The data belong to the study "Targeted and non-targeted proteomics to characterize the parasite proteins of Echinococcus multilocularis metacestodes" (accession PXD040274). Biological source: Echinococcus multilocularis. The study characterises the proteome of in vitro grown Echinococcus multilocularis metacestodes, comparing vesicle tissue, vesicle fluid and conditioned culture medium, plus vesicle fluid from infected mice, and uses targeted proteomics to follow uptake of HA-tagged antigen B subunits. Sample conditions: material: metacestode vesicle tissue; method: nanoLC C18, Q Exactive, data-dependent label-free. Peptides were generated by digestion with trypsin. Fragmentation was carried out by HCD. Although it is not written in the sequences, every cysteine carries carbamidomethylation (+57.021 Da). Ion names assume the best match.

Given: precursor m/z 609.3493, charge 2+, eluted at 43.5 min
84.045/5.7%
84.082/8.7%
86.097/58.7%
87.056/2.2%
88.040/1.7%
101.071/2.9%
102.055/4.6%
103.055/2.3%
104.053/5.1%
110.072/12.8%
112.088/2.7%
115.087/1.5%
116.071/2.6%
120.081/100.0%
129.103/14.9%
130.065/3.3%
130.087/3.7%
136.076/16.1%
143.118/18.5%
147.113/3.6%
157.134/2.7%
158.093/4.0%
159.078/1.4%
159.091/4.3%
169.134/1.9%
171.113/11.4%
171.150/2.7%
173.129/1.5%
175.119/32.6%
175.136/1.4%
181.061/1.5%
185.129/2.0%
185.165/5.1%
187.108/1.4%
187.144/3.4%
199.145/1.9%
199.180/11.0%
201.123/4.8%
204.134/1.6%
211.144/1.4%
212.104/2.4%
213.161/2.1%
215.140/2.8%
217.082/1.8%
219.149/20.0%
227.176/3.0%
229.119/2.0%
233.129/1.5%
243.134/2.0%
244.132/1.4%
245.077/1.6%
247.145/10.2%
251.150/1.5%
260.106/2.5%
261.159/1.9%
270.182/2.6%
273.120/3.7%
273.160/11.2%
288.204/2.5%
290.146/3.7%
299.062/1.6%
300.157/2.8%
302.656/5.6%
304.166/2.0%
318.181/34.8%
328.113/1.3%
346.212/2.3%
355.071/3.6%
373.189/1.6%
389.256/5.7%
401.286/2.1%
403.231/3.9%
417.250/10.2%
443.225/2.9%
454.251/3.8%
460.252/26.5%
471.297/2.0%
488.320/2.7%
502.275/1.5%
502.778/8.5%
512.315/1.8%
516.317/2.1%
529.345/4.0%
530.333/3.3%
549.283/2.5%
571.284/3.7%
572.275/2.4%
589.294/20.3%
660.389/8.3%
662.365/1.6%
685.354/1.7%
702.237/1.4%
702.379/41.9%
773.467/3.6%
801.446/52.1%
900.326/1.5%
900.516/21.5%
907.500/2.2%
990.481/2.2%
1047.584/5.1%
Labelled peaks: {"175.119": "y_1 +R", "290.146": "y_2 +D", "403.231": "y_3 +L", "460.252": "y_4 +G", "589.294": "y_5 +E", "702.379": "y_6 +L", "801.446": "y_7 +V", "900.516": "y_8 +V", "1047.584": "y_9 +F", "171.113": "b_2 +GL", "318.181": "b_3 +F", "417.250": "b_4 +V", "516.317": "b_5 +V", "158.093": "y_1-NH3", "273.120": "y_2-NH3", "443.225": "y_4-NH3", "571.284": "y_5-H2O", "685.354": "y_6-NH3", "143.118": "a_2", "389.256": "a_4", "488.320": "a_5", "171.150": "internal VV-CO", "185.165": "internal VL-CO", "199.145": "internal VV", "201.123": "internal LD-CO", "213.161": "internal VL", "215.140": "internal LE-CO", "219.149": "internal FV-CO", "229.119": "internal LD", "243.134": "internal LE", "247.145": "internal FV", "261.159": "internal LF", "300.157": "internal LEG", "346.212": "internal FVV", "84.045": "imm. E-H2O", "86.097": "imm. L/I", "88.040": "imm. D", "102.055": "imm. E", "112.088": "imm. R-NH3", "120.081": "imm. F"}
ID: GLFVVLEGLDR
P(correct): 99%
Alternatives: nothing close
Modified residues: none
Chemical formula: C56H92N14O16
Precursor error: +2.0 ppm
Backbone bonds with an ion: 9 of 10
Source protein: dTMP kinase (EmuJ_000756200, A0A068YCS8)
Neutral mass: 1216.684 Da
Order taken from the database: G1-L2